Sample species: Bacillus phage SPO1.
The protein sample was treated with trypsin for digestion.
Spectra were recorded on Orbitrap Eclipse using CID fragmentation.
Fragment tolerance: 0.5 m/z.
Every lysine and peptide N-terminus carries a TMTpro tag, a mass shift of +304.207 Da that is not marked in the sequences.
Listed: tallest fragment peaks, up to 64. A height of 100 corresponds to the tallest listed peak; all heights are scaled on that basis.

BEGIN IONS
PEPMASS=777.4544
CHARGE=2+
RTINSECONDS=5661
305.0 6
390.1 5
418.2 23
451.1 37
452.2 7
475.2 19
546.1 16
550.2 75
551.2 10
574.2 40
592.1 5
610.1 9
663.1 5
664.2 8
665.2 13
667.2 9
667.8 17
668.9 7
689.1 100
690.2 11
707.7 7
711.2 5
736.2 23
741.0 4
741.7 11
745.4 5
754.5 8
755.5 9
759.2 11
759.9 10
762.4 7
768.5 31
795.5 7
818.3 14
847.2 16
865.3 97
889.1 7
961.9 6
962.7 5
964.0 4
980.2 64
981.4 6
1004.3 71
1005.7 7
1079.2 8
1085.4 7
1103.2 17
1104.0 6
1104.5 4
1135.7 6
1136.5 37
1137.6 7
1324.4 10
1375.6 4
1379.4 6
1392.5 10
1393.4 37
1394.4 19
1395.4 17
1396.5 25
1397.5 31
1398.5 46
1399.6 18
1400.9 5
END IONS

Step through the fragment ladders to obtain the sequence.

The precursor has m/z 777.4544 and charge 2+, which gives a neutral mass of 1552.894 Da.

y series from the C-terminal end, starting value H2O + H+ (19.018):
y1 451.1: +432.1 = K(+304.21)
y2 550.2: +99.1 = V
y3 665.2: +115.0 = D
y4 736.2: +71.0 = A
y5 865.3: +129.1 = E
y6 980.2: +114.9 = D
y? 1136.5: +156.3 = perhaps R, or G + V (order unknown)
From the last y ion up to MH+: 417.4 = L/I with the terminal +304.21

b series (read from the N-terminus; start 1.007, a proton):
b1 418.2: +417.2 = L/I with the terminal +304.21
b2 475.2: +57.0 = G
b3 574.2: +99.0 = V
b4 689.1: +114.9 = D
b5 818.3: +129.2 = E
b? 1004.3: +186.0 = perhaps W, or A + D, or E + G, or S + V (order unknown)
Final b -> MH+ less water: 531.6 = perhaps K(+304.21) + V (order unknown)

Assigned peptide LGVDEADVK, theoretical mass 1552.896 Da. The steps do not tell L from I, so the letters chosen there are not shown by the ladders.

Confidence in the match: near certain, 99%
Explained peaks: {"390.1": "a1", "418.2": "b1", "451.1": "y1", "452.2": "y1 isotope", "475.2": "b2", "546.1": "a3", "550.2": "y2", "551.2": "y2 isotope", "574.2": "b3", "665.2": "y3", "689.1": "b4", "690.2": "b4 isotope", "736.2": "y4", "768.5": "parent-H2O++", "818.3": "b5", "847.2": "y5-H2O", "865.3": "y5", "980.2": "y6", "981.4": "y6 isotope", "1004.3": "b7", "1085.4": "b8-H2O", "1136.5": "y8", "1137.6": "y8 isotope"}